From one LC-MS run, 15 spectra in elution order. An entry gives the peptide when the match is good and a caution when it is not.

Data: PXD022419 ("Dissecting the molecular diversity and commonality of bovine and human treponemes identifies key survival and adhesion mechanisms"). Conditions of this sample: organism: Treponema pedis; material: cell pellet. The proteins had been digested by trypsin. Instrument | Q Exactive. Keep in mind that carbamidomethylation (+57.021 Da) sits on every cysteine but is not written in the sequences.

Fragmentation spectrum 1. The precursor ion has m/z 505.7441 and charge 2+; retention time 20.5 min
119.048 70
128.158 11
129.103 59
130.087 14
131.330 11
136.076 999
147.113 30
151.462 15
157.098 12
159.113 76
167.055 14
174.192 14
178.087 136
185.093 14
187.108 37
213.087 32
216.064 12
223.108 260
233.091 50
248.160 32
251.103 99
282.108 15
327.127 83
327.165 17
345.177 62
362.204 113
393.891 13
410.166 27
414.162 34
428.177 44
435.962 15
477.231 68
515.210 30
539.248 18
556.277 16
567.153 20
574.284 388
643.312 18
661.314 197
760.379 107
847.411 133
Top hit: YSVSPDNTK
Estimated confidence: near certain
Explained intensity: 87%
Cleavages seen: 8 of 8
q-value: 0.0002
Precursor neutral mass: 1009.474 Da
Assignments: y1 = 147.113, y2 = 248.160, y3 = 362.204, y4 = 477.231, y5 = 574.284, y6 = 661.314, y7 = 760.379, y8 = 847.411, b2 = 251.103, y1-H2O = 129.103, y1-NH3 = 130.087, y3-NH3 = 345.177, y5-H2O = 556.277, y6-H2O = 643.312, b2-H2O = 233.091, a2 = 223.108, int SP-CO = 157.098, int SV-CO = 159.113, int SP = 185.093, int SV = 187.108, int PD = 213.087, int PDN = 327.127, int SPDN = 414.162, int PDNT = 428.177, immonium Y = 136.076

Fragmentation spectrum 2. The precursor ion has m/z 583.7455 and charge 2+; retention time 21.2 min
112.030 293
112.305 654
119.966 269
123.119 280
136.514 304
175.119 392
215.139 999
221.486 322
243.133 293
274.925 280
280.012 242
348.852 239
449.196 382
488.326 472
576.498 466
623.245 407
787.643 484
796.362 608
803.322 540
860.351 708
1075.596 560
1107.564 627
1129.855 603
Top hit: IEGPM(+15.99)DM(+15.99)GER
Estimated confidence: very likely
Explained intensity: 27%
Cleavages seen: 3 of 9
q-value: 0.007
Precursor neutral mass: 1165.476 Da
Assignments: y1 = 175.119, y5 = 623.245, b2 = 243.133, y8-CH4SO = 860.351, a2 = 215.139

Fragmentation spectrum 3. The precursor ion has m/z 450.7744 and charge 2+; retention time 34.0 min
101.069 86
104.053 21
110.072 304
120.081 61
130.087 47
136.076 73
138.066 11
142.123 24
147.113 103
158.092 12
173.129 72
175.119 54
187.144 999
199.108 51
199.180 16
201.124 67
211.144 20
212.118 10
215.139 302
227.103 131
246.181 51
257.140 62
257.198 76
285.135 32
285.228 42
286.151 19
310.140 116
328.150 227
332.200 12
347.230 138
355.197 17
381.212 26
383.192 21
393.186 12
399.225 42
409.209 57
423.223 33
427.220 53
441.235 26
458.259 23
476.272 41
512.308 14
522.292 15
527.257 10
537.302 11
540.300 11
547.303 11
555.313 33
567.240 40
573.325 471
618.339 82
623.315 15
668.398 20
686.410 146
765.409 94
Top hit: TLIPETVK
Estimated confidence: near certain
Explained intensity: 69%
Cleavages seen: 6 of 7
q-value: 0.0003
Precursor neutral mass: 899.534 Da
Assignments: y1 = 147.113, y2 = 246.181, y3 = 347.230, y4 = 476.272, y5 = 573.325, y6 = 686.410, b2 = 215.139, y1-NH3 = 130.087, y4-H2O = 458.259, y5-H2O = 555.313, y6-H2O = 668.398, a2 = 187.144, int TV-CO = 173.129, int PE-CO = 199.108, int TV = 201.124, int IP = 211.144, int PE = 227.103, int PET-H2O = 310.140, int PET = 328.150, int PETV = 427.220, int IPET = 441.235

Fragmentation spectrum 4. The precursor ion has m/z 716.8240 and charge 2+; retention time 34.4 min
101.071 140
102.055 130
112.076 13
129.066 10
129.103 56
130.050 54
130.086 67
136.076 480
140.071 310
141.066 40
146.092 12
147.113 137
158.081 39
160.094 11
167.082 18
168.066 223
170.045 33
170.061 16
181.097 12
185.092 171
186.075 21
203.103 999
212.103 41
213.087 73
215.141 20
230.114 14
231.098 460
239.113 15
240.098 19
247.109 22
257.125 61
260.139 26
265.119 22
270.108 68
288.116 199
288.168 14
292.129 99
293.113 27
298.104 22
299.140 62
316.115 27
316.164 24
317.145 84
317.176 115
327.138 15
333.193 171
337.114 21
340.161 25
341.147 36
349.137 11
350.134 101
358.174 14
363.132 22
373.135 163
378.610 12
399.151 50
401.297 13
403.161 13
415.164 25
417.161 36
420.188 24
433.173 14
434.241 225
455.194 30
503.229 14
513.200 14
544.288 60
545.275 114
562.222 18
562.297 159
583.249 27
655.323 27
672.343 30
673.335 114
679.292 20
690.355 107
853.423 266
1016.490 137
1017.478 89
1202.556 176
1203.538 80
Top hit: TEGEYYQQTWK
Estimated confidence: near certain
Explained intensity: 72%
Cleavages seen: 9 of 10
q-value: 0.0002
Precursor neutral mass: 1431.633 Da
Assignments: y1 = 147.113, y2 = 333.193, y3 = 434.241, y4 = 562.297, y5 = 690.355, y6 = 853.423, y7 = 1016.490, y9 = 1202.556, b2 = 231.098, b3 = 288.116, b4 = 417.161, y1-H2O = 129.103, y1-NH3 = 130.086, y2-NH3 = 316.164, y4-H2O = 544.288, y4-NH3 = 545.275, y5-H2O = 672.343, y5-NH3 = 673.335, b2-H2O = 213.087, b3-H2O = 270.108, b4-H2O = 399.151, b5-H2O = 562.222, a2 = 203.103, int QT-H2O = 212.103, int QT = 230.114, int QQ = 257.125, int EY-CO = 265.119, int YQ = 292.129, int EY = 293.113, int EGE-H2O = 298.104, int EGE = 316.115, int QQT-H2O = 340.161, int GEY = 350.134, int QQT = 358.174, int YQQ = 420.188, int YYQ = 455.194, int GEYY = 513.200, int YYQQ = 583.249, immonium Q = 101.071, immonium E = 102.055, immonium Y = 136.076

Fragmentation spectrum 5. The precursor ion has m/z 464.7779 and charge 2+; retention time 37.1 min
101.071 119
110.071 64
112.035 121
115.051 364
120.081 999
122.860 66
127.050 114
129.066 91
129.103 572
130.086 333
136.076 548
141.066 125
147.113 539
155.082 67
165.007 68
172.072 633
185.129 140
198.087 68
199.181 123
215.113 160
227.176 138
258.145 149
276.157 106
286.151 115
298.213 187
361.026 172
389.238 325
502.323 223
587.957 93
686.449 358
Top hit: GGGAALLLEK
Estimated confidence: near certain
Explained intensity: 61%
Cleavages seen: 7 of 9
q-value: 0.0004
Precursor neutral mass: 927.541 Da
Assignments: y1 = 147.113, y2 = 276.157, y3 = 389.238, y4 = 502.323, y6 = 686.449, b2 = 115.051, b3 = 172.072, y1-H2O = 129.103, y1-NH3 = 130.086, y2-H2O = 258.145, int GA-CO = 101.071, int GA = 129.066, int AL = 185.129, int LL-CO = 199.181, int LL = 227.176, int ALL = 298.213

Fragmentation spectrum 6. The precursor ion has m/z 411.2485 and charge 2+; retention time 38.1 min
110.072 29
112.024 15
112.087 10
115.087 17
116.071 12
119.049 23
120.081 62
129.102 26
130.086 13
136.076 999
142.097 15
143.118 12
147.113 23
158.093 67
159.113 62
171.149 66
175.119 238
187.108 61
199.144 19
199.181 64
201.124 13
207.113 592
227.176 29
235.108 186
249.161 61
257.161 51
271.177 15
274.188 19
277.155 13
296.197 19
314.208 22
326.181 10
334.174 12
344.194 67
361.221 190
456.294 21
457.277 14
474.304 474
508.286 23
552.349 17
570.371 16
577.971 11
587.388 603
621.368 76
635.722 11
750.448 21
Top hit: AYLLSVR
Estimated confidence: near certain
Explained intensity: 88%
Cleavages seen: 6 of 6
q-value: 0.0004
Precursor neutral mass: 820.482 Da
Assignments: y1 = 175.119, y2 = 274.188, y3 = 361.221, y4 = 474.304, y5 = 587.388, y6 = 750.448, b2 = 235.108, y1-NH3 = 158.093, y2-NH3 = 257.161, y3-NH3 = 344.194, y4-H2O = 456.294, y4-NH3 = 457.277, a2 = 207.113, int SV-CO = 159.113, int SV = 187.108, int LL-CO = 199.181, int LS = 201.124, int LL = 227.176, int YL-CO = 249.161, int YL = 277.155, int LLS-H2O = 296.197, int LLS = 314.208, immonium R-NH3 = 112.087, immonium Y = 136.076

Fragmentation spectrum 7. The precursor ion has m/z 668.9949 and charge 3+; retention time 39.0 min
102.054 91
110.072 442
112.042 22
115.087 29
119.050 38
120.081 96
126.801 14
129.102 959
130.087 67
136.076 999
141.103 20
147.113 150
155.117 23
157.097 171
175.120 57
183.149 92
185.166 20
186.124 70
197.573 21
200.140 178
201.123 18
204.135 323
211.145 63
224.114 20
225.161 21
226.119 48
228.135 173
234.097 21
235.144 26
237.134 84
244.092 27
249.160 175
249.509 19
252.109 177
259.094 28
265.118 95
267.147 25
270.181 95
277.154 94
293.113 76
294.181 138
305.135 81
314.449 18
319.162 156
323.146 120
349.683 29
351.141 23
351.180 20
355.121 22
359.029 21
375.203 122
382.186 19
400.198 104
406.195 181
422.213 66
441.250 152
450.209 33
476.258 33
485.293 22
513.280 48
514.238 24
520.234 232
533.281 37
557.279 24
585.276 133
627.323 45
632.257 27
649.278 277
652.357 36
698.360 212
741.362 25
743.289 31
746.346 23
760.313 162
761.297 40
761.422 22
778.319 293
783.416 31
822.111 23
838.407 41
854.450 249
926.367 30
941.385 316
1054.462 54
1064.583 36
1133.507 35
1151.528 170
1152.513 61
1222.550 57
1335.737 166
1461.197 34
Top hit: GVIYVHNAPLYEENSDGK
Estimated confidence: near certain
Explained intensity: 74%
Cleavages seen: 13 of 17
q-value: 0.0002
Precursor neutral mass: 2003.963 Da
Assignments: y1 = 147.113, y2 = 204.135, y3 = 319.162, y4 = 406.195, y5 = 520.234, y6 = 649.278, y7 = 778.319, y8 = 941.385, y9 = 1054.462, y10 = 1151.528, y11 = 1222.550, b2 = 157.097, b3 = 270.181, b7 = 783.416, b8 = 854.450, b9²⁺ = 476.258, b10 = 1064.583, y1-NH3 = 130.087, y2-H2O = 186.124, y5-NH3²⁺ = 252.109, y6-NH3 = 632.257, y7-H2O = 760.313, y7-NH3 = 761.297, y10-H2O = 1133.507, a2 = 129.102, int PL-CO = 183.149, int PL = 211.145, int VH = 237.134, int EN = 244.092, int IY-CO = 249.160, int EE = 259.094, int YE-CO = 265.118, int IY = 277.154, int YE = 293.113, int HNA = 323.146, int VHN = 351.180, int YVH = 400.198, int VHNA = 422.213, int IYVH = 513.280, int YVHN = 514.238, immonium E = 102.054, immonium H = 110.072, immonium Y = 136.076

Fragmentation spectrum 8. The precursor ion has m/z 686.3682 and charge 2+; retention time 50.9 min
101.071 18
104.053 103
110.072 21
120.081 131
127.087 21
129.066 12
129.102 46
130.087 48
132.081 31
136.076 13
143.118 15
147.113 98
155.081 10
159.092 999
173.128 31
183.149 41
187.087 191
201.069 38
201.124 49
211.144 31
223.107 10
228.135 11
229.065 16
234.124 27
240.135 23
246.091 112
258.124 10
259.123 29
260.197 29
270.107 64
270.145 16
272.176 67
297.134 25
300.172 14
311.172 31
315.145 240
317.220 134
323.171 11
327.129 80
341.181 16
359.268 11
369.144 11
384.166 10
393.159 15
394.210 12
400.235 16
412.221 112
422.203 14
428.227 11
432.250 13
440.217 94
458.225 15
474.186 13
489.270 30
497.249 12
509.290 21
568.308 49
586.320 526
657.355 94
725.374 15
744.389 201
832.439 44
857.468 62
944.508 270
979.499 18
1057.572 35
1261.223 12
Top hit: GAWISISAPGDGIK
Estimated confidence: near certain
Explained intensity: 73%
Cleavages seen: 12 of 13
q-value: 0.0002
Precursor neutral mass: 1370.722 Da
Assignments: y1 = 147.113, y2 = 260.197, y3 = 317.220, y4 = 432.250, y5 = 489.270, y6 = 586.320, y7 = 657.355, y8 = 744.389, y9 = 857.468, y10 = 944.508, y11 = 1057.572, b2 = 129.066, b3 = 315.145, b4 = 428.227, y1-H2O = 129.102, y1-NH3 = 130.087, y6-H2O = 568.308, b3-H2O = 297.134, b5-H2O = 497.249, a2 = 101.071, a4 = 400.235, int PG-CO = 127.087, int PG = 155.081, int IS-CO = 173.128, int IS = 201.124, int AW = 258.124, int PGD = 270.107, int WI-CO = 272.176, int WI = 300.172, int PGDG = 327.129, int PGDGI = 440.217, immonium W = 159.092

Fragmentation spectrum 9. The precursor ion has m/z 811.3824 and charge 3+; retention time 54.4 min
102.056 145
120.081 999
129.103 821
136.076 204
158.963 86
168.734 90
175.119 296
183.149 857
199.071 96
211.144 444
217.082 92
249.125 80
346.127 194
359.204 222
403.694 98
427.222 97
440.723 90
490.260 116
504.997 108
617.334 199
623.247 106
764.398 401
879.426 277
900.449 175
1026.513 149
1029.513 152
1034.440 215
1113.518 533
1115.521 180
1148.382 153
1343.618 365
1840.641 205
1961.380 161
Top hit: GVPLTDEFTETESFDFNKAER
Estimated confidence: very likely
Explained intensity: 68%
Cleavages seen: 7 of 20
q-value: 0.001
Precursor neutral mass: 2431.125 Da
Assignments: y1 = 175.119, y5 = 617.334, y6 = 764.398, y7 = 879.426, y8 = 1026.513, y9 = 1113.518, y11 = 1343.618, a2 = 129.103, int PL-CO = 183.149, int TD-H2O = 199.071, int PL = 211.144, int TD = 217.082, int FT = 249.125, immonium E = 102.056, immonium F = 120.081

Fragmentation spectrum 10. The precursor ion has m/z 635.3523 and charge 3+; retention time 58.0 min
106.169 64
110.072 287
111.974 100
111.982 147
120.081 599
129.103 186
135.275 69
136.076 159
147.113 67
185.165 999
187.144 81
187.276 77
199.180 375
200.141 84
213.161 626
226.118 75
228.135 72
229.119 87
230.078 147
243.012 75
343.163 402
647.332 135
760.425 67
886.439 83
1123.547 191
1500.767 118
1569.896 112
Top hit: LVILDNLDFTIEENKK
Estimated confidence: very likely
Explained intensity: 67%
Cleavages seen: 5 of 15
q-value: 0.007
Precursor neutral mass: 1903.035 Da
Assignments: y1 = 147.113, y5 = 647.332, y6 = 760.425, y9 = 1123.547, b2 = 213.161, y1-H2O = 129.103, a2 = 185.165, int NL-CO = 200.141, int NL = 228.135, int LD = 229.119, int DN = 230.078, int LDN = 343.163, immonium F = 120.081

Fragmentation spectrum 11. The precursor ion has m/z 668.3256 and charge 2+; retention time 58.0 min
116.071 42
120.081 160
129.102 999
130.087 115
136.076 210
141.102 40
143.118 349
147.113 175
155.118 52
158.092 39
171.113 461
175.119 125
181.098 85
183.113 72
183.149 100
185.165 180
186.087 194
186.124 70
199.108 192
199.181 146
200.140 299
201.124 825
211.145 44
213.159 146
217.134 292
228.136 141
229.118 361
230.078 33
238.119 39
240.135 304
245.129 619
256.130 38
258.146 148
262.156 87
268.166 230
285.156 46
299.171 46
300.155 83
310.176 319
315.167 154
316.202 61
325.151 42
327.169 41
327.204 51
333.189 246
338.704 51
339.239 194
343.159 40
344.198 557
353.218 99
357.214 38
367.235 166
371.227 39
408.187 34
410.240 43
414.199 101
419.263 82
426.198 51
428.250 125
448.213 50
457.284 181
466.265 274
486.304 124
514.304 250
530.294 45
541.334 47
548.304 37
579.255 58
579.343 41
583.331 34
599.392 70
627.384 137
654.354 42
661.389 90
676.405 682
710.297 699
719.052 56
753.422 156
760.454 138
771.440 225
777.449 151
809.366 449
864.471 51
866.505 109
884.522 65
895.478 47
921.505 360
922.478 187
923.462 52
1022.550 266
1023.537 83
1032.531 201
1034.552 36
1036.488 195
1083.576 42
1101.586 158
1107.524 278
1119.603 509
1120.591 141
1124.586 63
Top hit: DIANLVMMDSAR
Estimated confidence: near certain
Explained intensity: 24%
Cleavages seen: 9 of 11
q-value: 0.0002
Precursor neutral mass: 1334.637 Da
Assignments: y1 = 175.119, y3 = 333.189, y4 = 448.213, y5 = 579.255, y6 = 710.297, y7 = 809.366, y9 = 1036.488, y10 = 1107.524, b2 = 229.118, b3 = 300.155, b4 = 414.199, y1-NH3 = 158.092, a2 = 201.124, int IAN = 299.171, int NLV = 327.204, int LVM = 344.198
Another precursor seems to contribute: EKPFVLGLPTGSTPLGVYK [z=3] - y1 = 147.113, b2 = 258.146, y2 = 310.176, y4 = 466.265, y6 = 676.405, b7 = 771.440, y7 = 777.449, b8 = 884.522, y9 = 921.505, y10 = 1022.550, y11 = 1119.603

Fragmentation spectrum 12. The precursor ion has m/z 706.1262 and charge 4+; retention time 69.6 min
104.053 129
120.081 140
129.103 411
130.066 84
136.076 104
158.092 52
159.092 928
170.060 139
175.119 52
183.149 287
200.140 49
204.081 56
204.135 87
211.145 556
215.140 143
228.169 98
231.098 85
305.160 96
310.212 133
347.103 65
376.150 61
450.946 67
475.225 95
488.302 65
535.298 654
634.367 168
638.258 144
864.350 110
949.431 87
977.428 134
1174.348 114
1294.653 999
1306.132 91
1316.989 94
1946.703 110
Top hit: CADKYPEILPLVKPYDVWVGGVFR
Estimated confidence: very likely
Explained intensity: 72%
Cleavages seen: 8 of 23
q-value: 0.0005
Precursor neutral mass: 2820.476 Da
Assignments: y1 = 175.119, y5 = 535.298, y6 = 634.367, y11 = 1294.653, b3 = 347.103, b5 = 638.258, b7 = 864.350, b8 = 977.428, y1-NH3 = 158.092, y2-NH3 = 305.160, a2 = 204.081, int LP-CO = 183.149, int LP = 211.145, int VK = 228.169, int PLV = 310.212, int PYD = 376.150, immonium F = 120.081, immonium Y = 136.076, immonium W = 159.092

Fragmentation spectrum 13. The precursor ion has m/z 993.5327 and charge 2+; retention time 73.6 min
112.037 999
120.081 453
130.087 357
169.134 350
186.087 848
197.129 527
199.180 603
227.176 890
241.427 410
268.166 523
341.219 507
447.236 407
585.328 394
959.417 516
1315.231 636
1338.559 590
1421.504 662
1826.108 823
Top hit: LLNASPMPVAVFALDGGWK
Estimated confidence: toss-up
Precursor neutral mass: 1985.051 Da
Assignments: y4 = 447.236, b2 = 227.176, b3 = 341.219, y1-NH3 = 130.087, a2 = 199.180, int PVA = 268.166, immonium F = 120.081

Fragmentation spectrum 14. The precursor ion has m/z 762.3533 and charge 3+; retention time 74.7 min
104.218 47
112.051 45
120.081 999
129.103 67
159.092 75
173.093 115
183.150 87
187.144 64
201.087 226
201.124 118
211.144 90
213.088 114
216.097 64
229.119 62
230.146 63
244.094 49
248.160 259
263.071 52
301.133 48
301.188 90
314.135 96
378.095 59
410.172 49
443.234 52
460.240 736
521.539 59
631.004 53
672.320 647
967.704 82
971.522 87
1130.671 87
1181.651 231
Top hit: AEVENWDFFFNTIPDPDTK
Estimated confidence: toss-up
Precursor neutral mass: 2284.038 Da
Assignments: y2 = 248.160, y4 = 460.240, y6 = 672.320, b2 = 201.087, y1-H2O = 129.103, y2-H2O = 230.146, a2 = 173.093, int IP-CO = 183.150, int EV-CO = 201.124, int IP = 211.144, int PD = 213.088, int NT = 216.097, int EV = 229.119, int EN = 244.094, int PDT = 314.135, int DFF = 410.172, immonium F = 120.081, immonium W = 159.092

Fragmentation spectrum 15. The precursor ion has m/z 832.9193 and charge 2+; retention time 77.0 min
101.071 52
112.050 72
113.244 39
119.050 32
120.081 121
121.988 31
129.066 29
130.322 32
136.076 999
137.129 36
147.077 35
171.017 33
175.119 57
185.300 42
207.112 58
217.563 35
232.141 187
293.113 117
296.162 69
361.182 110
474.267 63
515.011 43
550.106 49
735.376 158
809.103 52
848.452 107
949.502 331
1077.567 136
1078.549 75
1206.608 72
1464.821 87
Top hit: (-17.03)-QLAYEQTLNFIEGR
Estimated confidence: near certain
Explained intensity: 79%
Cleavages seen: 10 of 13
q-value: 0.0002
Precursor neutral mass: 1663.824 Da
Assignments: y1 = 175.119, y2 = 232.141, y3 = 361.182, y4 = 474.267, y6 = 735.376, y7 = 848.452, y8 = 949.502, y9 = 1077.567, y10 = 1206.608, b3 = 296.162, b2-H2O = 207.112, int YE = 293.113, immonium Q = 101.071, immonium F = 120.081, immonium Y = 136.076